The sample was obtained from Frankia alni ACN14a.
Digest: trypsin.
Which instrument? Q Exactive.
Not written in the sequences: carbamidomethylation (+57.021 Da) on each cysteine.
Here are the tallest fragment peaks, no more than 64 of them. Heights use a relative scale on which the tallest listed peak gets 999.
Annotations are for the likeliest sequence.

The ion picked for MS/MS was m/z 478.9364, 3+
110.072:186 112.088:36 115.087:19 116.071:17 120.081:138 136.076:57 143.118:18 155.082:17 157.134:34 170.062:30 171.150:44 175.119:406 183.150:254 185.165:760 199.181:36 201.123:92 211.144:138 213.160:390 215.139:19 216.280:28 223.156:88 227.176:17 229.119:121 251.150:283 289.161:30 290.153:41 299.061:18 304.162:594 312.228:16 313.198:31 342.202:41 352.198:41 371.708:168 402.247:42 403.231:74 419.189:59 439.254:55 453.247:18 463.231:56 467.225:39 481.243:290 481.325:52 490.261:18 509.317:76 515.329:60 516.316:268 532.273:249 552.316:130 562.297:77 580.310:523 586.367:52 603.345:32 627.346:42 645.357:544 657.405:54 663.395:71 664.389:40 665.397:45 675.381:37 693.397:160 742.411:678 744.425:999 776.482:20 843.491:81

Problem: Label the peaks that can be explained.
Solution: 110.07 = imm(H), 112.09 = imm(R-NH3), 175.12 = y1, 183.15 = internal LP-CO, 185.17 = internal VL-CO, 199.18 = internal LL-CO, 201.12 = internal EV-CO, 211.14 = internal LP, 213.16 = internal VL, 215.14 = internal LT, 223.16 = a2, 227.18 = internal LL, 229.12 = internal EV, 251.15 = b2, 304.16 = y2, 342.20 = internal EVL, 352.20 = b3, 371.71 = y6++, 419.19 = y3, 439.25 = internal EVLP, 453.25 = a4, 463.23 = b4-H2O, 481.24 = b4, 532.27 = y4, 552.32 = a5, 562.30 = b5-H2O, 580.31 = b5, 627.35 = y5-H2O, 645.36 = y5, 665.40 = a6, 675.38 = b6-H2O, 693.40 = b6, 742.41 = y6

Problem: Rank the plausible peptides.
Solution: HLTEVLPLLDER - very high, 99%
Probably co-isolated: RVGPVPGLAAILNR, charge 3, m/z 478.30; its peaks: 289.16 = y2, 313.20 = b3, 402.25 = y3, 509.32 = b5, 515.33 = y4, 586.37 = y5, 657.41 = y6, 663.40 = b7, 776.48 = b8